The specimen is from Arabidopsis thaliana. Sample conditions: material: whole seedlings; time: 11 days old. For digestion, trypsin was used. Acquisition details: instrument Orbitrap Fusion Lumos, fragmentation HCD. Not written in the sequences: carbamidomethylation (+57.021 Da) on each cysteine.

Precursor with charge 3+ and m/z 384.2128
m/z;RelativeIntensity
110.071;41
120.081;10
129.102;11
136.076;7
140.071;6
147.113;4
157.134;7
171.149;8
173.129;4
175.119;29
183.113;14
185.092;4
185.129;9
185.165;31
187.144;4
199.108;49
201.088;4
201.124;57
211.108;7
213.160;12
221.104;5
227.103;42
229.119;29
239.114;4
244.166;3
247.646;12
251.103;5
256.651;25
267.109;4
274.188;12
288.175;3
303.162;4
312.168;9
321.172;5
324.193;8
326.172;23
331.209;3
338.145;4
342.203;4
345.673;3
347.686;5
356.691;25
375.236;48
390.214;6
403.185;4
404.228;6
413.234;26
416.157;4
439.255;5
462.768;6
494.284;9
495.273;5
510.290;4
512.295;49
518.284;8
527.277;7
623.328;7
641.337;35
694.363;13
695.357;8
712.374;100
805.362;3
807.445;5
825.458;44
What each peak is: 110.07 -> immonium H, 175.12 -> y1, 201.09 -> b2, 247.65 -> y4-H2O 2+, 256.65 -> y4 2+, 326.17 -> int LDP, 342.20 -> int LLD, 375.24 -> y3, 439.26 -> int LLDP, 494.28 -> y4-H2O, 495.27 -> y4-NH3, 512.30 -> y4
Top candidate: EALLDPHLSR
Match probability: 80%
Precursor neutral mass: 1149.617 Da